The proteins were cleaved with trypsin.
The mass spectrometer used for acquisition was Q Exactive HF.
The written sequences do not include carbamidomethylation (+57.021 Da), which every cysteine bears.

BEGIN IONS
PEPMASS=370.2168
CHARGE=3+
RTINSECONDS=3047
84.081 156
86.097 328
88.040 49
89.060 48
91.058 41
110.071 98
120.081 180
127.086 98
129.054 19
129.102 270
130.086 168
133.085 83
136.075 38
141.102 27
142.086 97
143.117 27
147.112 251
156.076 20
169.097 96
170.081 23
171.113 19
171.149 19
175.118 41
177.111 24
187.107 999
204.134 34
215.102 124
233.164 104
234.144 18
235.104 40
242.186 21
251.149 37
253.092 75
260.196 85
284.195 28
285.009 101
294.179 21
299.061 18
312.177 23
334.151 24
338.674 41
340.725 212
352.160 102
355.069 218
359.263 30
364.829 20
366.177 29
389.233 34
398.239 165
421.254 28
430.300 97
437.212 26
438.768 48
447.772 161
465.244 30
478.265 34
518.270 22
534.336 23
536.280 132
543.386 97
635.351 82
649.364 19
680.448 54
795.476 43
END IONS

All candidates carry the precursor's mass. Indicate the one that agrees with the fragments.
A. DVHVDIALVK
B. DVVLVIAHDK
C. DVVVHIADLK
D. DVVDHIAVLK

D: DVVDHIAVLK.

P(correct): 99%
Peak annotations: 147.112 y1 | 260.196 y2 | 359.263 y3 | 430.300 y4 | 543.386 y5 | 680.448 y6 | 340.725 y6++ | 795.476 y7 | 398.239 y7++ | 447.772 y8++ | 215.102 b2 | 129.102 y1-H2O | 130.086 y1-NH3 | 242.186 y2-H2O | 389.233 y7-H2O++ | 438.768 y8-H2O++ | 88.040 a1 | 187.107 a2 | 143.117 internal AV-CO | 171.113 internal AV | 251.149 internal HI | 253.092 internal DH | 284.195 internal IAV | 352.160 internal VDH | 366.177 internal DHI | 421.254 internal HIAV | 437.212 internal DHIA | 465.244 internal VDHI | 84.081 immonium K-NH3 | 86.097 immonium L/I | 110.071 immonium H